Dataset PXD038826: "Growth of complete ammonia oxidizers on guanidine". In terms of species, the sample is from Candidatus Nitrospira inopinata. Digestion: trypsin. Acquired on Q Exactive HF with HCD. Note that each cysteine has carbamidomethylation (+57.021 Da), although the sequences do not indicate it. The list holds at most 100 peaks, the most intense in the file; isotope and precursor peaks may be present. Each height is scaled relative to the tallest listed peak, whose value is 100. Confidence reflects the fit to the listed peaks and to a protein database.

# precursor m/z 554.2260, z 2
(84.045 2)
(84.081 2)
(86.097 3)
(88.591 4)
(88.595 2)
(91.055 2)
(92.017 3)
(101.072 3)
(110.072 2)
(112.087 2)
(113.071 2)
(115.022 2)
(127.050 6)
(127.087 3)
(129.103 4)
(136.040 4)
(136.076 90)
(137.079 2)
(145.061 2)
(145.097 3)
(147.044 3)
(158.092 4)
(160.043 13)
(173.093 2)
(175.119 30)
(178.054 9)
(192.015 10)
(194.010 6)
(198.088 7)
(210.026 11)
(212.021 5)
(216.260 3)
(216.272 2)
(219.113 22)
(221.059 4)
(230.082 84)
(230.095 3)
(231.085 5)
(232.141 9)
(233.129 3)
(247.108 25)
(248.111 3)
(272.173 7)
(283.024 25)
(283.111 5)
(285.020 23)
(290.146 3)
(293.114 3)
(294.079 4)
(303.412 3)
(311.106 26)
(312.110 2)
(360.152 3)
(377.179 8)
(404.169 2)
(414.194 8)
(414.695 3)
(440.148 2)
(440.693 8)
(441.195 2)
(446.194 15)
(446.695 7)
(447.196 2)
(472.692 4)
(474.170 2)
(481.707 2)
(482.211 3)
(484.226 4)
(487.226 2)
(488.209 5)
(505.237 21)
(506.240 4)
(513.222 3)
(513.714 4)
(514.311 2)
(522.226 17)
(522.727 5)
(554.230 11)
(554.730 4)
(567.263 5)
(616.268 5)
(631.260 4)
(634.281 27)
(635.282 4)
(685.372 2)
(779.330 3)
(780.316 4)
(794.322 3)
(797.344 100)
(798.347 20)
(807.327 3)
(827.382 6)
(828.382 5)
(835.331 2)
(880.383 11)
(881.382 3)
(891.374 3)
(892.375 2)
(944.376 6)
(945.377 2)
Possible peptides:
- YM(+15.99)YEQSDR (confident, 99%)
PTMs: oxidation on M2 | Molecular formula: C46H66N12O18S | Calculated mass: 1106.4339 Da | Mass error: +3.2 ppm | Intensity explained: 53% | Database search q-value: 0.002 | From protein: Putative Iron(III) dicitrate transport protein FecA (NITINOP_1884, A0A0S4KUJ1) | Residues: 422-429 | Taxon: Candidatus Nitrospira | Residues the ladder does not order: none
Labelled peaks:
84.045  immonium E-H2O
101.072  immonium Q
112.087  immonium R-NH3
136.076  immonium Y
137.079  immonium Y M+1
158.092  y(1)-NH3
175.119  y(1)
247.108  b(2)-CH4SO
248.111  b(2)-CH4SO M+1
283.111  a(2)
290.146  y(2)
293.114  int YE
311.106  b(2)
312.110  b(2) M+1
360.152  y(3)-NH3
377.179  y(3)
440.148  int M(+15.99)YE
440.693  y(7)-CH4SO 2+
441.195  y(7)-CH4SO 2+ M+1
472.692  y(7) 2+
474.170  b(3)
487.226  y(4)-H2O
488.209  y(4)-NH3
505.237  y(4)
506.240  y(4) M+1
522.226  prec-CH4SO 2+
522.727  prec-CH4SO 2+ M+1
616.268  y(5)-H2O
634.281  y(5)
635.282  y(5) M+1
779.330  y(6)-H2O
780.316  y(6)-NH3
797.344  y(6)
798.347  y(6) M+1
880.383  y(7)-CH4SO
881.382  y(7)-CH4SO M+1
944.376  y(7)
945.377  y(7) M+1